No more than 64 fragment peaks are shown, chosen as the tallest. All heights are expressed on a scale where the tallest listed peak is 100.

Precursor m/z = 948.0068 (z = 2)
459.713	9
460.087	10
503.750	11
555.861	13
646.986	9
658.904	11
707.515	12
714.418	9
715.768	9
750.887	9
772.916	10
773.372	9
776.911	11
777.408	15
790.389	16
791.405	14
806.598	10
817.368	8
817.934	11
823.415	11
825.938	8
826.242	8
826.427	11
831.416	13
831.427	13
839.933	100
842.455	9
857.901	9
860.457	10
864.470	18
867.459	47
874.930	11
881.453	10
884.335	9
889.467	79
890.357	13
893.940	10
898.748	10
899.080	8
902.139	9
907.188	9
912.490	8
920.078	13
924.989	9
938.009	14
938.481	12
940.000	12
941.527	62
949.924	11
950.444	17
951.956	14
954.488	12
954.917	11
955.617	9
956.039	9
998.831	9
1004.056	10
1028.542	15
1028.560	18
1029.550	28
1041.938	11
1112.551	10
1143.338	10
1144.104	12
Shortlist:
* APKGFGGVQVSPPNENVVV (confidence 90%)
Elemental formula: C85H135N23O26; Calculated monoisotopic mass: 1893.9949 Da; Share of listed intensity explained: 38%; Backbone bonds with an ion: 7 of 18; Precursor neutral mass: 1893.999 Da
Ion assignments: 839.933 is b17++, 889.467 is b18++, 941.527 is b10+, 867.459 is y8+, 1028.560 is b11+, 790.389 is b16++, 831.416 is b17-NH3++, 954.488 is y9+, 842.455 is b9+, 912.490 is y18++

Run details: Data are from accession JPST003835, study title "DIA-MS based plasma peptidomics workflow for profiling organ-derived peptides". Source organism: Mus musculus. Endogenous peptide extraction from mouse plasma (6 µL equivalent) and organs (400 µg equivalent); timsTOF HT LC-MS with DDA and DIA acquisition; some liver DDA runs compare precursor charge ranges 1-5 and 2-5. Conditions of this sample: material: pancreas; extract: endogenous peptide extract. Prep note: protease digestion skipped. Data acquired on timsTOF HT.